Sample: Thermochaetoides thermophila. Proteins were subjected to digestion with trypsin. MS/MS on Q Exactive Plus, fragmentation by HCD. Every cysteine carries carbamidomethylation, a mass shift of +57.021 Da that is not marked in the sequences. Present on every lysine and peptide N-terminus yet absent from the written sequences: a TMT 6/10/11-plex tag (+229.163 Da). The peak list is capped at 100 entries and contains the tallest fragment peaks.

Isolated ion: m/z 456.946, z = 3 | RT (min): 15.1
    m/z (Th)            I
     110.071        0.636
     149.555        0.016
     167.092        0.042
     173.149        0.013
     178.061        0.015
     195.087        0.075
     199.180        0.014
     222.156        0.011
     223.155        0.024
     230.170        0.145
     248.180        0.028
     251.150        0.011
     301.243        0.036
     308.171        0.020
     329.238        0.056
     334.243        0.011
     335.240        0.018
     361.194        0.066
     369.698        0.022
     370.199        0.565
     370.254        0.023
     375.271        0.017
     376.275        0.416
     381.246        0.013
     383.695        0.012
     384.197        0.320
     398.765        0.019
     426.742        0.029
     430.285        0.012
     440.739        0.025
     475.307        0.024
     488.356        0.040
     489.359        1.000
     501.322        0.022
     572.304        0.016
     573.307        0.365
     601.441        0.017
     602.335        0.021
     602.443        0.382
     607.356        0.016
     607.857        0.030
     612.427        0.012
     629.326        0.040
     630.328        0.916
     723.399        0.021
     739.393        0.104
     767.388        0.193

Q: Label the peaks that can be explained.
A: {"imm. H": 110.071, "int. GH-CO": 167.092, "int. GH": 195.087, "int. HI-CO": 223.155, "tag ion": 230.170, "int. HI": 251.150, "a1": 301.243, "int. GHI": 308.171, "b1": 329.238, "y4(2+)": 370.254, "y1": 376.275, "b5(2+)": 384.197, "y5(2+)": 398.765, "a2": 430.285, "b6(2+)": 440.739, "y2": 489.359, "b3": 573.307, "a4": 602.335, "y3": 602.443, "b4": 630.328, "a5": 739.393, "b5": 767.388}

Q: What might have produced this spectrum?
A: VEDGHILK
Reliability: very strong

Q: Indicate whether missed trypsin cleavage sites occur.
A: No, none.

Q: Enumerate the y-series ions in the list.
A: y1, y2, y3, y4 and y5.

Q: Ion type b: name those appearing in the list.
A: b1, b3, b4, b5 and b6.